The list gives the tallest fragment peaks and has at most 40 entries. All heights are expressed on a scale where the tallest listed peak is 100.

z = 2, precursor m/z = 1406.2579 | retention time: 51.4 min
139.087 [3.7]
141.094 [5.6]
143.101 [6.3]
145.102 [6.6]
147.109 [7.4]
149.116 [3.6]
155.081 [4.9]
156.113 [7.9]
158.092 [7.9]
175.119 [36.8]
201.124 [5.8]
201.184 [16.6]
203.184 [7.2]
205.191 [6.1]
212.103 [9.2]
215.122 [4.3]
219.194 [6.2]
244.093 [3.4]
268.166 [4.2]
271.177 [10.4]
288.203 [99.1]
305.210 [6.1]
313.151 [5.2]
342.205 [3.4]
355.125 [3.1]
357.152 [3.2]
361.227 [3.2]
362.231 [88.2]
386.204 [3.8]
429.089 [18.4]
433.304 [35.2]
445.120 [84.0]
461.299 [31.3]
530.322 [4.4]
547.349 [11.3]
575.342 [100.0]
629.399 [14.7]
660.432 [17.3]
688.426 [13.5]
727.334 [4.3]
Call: [+304.2054]-GVNLPNTEVDLPGLSEQDLLDLR (strong, 90%)
Molecular formula: C115[13C]7H203N32[15N]O42
Monoisotopic mass: 2810.4969 Da
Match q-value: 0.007
Protein match: Pyruvate kinase PKLR (Pklr, P12928)
Neutral mass: 2810.501 Da
Annotation: 575.34 is b3 | 288.20 is y2 | 362.23 is b1 | 175.12 is y1 | 433.30 is a2 | 461.30 is b2 | 660.43 is a4 | 629.40 is y5 | 688.43 is b4 | 547.35 is a3 | 271.18 is y2-NH3 | 212.10 is internal-PN | 158.09 is y1-NH3 | 305.21 is whole tag | 201.12 is internal-LS | 313.15 is internal-PNT | 155.08 is internal-PG | 268.17 is internal-LPG | 386.20 is y3-NH3 | 244.09 is internal-QD | 342.21 is internal-DLL

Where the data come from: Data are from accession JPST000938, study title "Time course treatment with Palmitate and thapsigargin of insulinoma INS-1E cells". Derived from Rattus rattus. Recorded for this sample: material: INS-1E insulinoma cells; strain: INS-1E. For digestion, trypsin was used. Mass spectrometer LTQ Orbitrap Velos, fragmentation HCD.